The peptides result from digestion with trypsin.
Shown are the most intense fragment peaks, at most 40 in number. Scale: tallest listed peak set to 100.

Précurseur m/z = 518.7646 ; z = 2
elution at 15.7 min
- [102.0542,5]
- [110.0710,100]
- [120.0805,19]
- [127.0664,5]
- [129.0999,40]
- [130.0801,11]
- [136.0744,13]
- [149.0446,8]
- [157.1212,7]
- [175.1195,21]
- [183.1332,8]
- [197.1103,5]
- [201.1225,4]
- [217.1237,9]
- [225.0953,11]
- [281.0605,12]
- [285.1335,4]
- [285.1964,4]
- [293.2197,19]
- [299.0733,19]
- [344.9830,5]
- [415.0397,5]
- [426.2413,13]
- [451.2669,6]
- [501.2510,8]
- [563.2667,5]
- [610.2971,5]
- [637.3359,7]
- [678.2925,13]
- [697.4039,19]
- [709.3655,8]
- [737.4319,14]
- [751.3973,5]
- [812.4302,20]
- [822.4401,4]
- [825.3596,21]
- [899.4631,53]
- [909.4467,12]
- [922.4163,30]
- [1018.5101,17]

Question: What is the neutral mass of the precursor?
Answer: With 1.00728 as the proton mass, (m/z − 1.00728) × 2 = 1035.515 Da.

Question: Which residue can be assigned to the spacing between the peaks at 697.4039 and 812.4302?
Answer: The observed gap, 115.0263, agrees with the residue mass of aspartate (D), 115.0269.

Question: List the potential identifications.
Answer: HSDFVYLR [0.99]

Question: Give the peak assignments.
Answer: 110.0710 imm(H); 120.0805 imm(F); 136.0744 imm(Y); 175.1195 y1+; 225.0953 b2+; 451.2669 y3+; 697.4039 y5+; 812.4302 y6+; 899.4631 y7+

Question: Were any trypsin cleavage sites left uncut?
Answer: No missed sites.